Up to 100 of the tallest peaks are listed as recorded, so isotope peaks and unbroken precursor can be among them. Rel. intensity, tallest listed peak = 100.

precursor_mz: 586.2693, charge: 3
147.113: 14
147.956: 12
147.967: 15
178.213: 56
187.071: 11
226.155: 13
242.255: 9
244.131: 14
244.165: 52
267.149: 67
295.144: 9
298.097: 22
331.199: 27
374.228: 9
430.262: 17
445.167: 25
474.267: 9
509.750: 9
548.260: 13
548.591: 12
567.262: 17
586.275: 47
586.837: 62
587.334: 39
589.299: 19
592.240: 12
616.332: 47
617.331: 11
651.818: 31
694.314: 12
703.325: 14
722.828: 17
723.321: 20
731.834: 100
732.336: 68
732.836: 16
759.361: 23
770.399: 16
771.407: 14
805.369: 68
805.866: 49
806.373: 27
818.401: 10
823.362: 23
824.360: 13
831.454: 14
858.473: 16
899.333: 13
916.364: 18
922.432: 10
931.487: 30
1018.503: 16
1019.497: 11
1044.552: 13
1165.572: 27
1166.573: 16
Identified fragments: 147.11: y1, 244.17: y2, 331.20: y3, 430.26: y4, 616.33: y6, 858.47: y7, 1018.50: y8, 509.75: y8 2+, 1165.57: y9, 651.82: y10 2+, 731.83: y11 2+, 805.37: y12 2+, 295.14: b2, 592.24: b4, 899.33: b6, 226.16: y2-H2O, 722.83: y11-H2O 2+, 723.32: y11-NH3 2+, 267.15: a2, 586.28: prec 3+, 187.07: int GE, 298.10: int C[Carbamidomethyl]H, 445.17: int FC[Carbamidomethyl]H, 617.33: y6 13C, 732.34: y11 2+ 13C, 732.84: y11 2+ 13C2, 805.87: y12 2+ 13C, 806.37: y12 2+ 13C2, 1019.50: y8 13C, 1166.57: y9 13C
Top hit: FFC[Carbamidomethyl]HFC[Carbamidomethyl]K[GG]GEVSPK
Estimated confidence: 99%
Error: -0.0 ppm | Cleavages seen: 11 of 12 | Taxon: Homo sapiens | Order taken from the database: G8-E9

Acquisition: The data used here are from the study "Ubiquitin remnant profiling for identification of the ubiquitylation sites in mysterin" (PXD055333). The sample comes from Homo sapiens. The sample: strain: HEK293T; material: cells; genotype: mysterin wild type overexpression; extract: K-ε-GG ubiquitin remnant peptide enrichment. The proteins were cleaved with trypsin. Instrument used: Orbitrap Fusion Lumos. Fragmentation used: HCD.